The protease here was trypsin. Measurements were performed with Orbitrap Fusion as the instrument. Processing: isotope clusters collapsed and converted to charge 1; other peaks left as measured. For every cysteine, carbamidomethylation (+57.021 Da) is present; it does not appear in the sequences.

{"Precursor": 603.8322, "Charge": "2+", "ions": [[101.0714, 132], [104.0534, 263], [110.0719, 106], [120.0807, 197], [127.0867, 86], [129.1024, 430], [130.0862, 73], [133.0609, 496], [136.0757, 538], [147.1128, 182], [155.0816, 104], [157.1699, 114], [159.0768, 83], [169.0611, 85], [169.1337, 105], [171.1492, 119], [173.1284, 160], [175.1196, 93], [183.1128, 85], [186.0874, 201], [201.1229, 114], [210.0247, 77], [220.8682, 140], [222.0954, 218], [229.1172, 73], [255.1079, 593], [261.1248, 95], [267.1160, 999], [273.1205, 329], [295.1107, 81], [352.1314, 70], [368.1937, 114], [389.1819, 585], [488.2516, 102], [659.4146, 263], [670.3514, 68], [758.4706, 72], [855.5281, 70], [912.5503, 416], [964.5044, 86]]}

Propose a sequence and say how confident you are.
* MYGPVSIQLAK, 0.99

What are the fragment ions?
- Q immonium, 101.07
- M immonium, 104.05
- y1-H2O, 129.10
- y1-NH3, 130.09
- Y immonium, 136.08
- y1, 147.11
- y2-NH3, 201.12
- a2, 267.12
- b2, 295.11
- b3, 352.13
- y6, 659.41
- y7, 758.47
- y8, 855.53
- y9, 912.55

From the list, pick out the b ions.
b2 and b3.

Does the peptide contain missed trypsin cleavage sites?
None.